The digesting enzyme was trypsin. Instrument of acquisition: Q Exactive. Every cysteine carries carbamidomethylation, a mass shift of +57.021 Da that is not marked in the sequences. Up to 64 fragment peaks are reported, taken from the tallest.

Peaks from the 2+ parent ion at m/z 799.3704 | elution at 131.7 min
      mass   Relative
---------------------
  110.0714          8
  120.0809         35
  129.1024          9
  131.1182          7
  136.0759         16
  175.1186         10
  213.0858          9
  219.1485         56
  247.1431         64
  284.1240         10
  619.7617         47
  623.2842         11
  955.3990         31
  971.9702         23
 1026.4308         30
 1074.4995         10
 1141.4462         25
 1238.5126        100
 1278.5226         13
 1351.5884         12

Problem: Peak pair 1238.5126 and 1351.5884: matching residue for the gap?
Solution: A difference of 113.0758 is observed; it matches leucine or isoleucine (L/I), residue mass 113.0841.

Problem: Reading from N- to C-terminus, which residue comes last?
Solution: Arginine, i.e. R.

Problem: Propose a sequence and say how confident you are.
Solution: FVLPDASNMAEM[+15.9949]TR (85%); or FVLPDASNM[+15.9949]AEMTR (15%)
Localization is not certain.

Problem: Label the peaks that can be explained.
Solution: {"imm F": 120.0809, "y(1)": 175.1186, "internal-PD": 213.0858, "a(2)": 219.1485, "b(2)": 247.1431, "internal-PDA": 284.1240, "y(11)(2+)": 619.7617, "y(5)": 623.2842, "y(8)": 955.3990, "y(9)": 1026.4308, "y(10)": 1141.4462, "y(11)": 1238.5126, "y(12)": 1351.5884}